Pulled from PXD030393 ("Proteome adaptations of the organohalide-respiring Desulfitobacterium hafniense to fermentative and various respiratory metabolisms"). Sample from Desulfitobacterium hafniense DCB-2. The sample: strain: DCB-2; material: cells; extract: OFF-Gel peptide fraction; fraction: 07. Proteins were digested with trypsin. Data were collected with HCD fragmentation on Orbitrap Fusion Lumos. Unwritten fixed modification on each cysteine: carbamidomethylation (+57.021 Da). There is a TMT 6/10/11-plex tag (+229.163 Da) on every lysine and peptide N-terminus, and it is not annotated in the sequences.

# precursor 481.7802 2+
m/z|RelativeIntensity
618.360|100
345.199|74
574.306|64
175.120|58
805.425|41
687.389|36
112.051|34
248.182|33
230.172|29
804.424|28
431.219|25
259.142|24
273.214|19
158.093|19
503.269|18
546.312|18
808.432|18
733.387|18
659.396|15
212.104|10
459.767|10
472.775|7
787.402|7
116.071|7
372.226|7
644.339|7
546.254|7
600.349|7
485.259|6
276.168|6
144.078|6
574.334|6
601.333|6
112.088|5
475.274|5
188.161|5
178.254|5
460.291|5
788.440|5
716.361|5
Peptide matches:
- N[Deamidated]GTALTR - 0.98
Chemical formula: C37[13C]4H72N11[15N]O14; Precursor error: +6.5 ppm; Cleavages seen: 5 of 6; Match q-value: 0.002; Protein: Queuine tRNA-ribosyltransferase (tgt, B8FQV2); Organism: Desulfitobacterium hafniense; Residues whose order the peaks leave open: G2-T3
Annotated peaks: 618.360 = y6; 345.199 = b1; 574.306 = b4; 175.120 = y1; 687.389 = b5; 230.172 = intact tag; 259.142 = y2-17; 158.093 = y1-17; 503.269 = b3; 546.312 = a4; 659.396 = a5; 472.775 = precursor-18^2; 372.226 = y3-17; 600.349 = y6-18; 485.259 = b3-18; 276.168 = y2; 601.333 = y6-17; 112.088 = immonium R-17; 475.274 = a3; 460.291 = y4; 788.440 = b6